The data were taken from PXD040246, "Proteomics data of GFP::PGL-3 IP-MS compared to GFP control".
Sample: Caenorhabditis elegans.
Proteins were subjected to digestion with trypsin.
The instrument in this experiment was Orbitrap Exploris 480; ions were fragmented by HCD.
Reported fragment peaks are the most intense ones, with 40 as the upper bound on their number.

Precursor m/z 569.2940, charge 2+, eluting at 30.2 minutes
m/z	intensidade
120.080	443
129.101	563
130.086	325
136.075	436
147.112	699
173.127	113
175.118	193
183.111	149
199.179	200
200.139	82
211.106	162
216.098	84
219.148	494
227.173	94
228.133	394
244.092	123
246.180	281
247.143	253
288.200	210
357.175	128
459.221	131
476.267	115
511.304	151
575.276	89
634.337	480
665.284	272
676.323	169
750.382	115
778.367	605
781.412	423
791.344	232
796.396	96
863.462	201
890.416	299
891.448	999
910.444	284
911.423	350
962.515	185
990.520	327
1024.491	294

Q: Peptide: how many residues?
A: Residue count: 10.

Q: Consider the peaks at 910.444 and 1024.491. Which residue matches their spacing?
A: The two peaks differ by 114.047; this matches asparagine (N), residue mass 114.043.

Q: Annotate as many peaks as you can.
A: F immonium 120.080, y(1)-H2O 129.101, y(1)-NH3 130.086, y(1) 147.112, a(2) 200.139, b(2)-NH3 211.106, b(2) 228.133, b(3) 357.175, y(4) 476.267, y(6) 634.337, y(7) 781.412, y(8) 910.444, y(9) 1024.491

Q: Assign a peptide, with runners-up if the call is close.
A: LNEFGTSLEK
Match confidence: confident, 99%

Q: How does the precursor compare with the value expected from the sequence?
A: Referenced to the computed m/z of 569.2930, the error is +1.8 ppm.

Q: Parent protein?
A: Cleft lip and palate transmembrane protein 1 homolog (CELE_R166.2, Q22003), residues 570 to 579.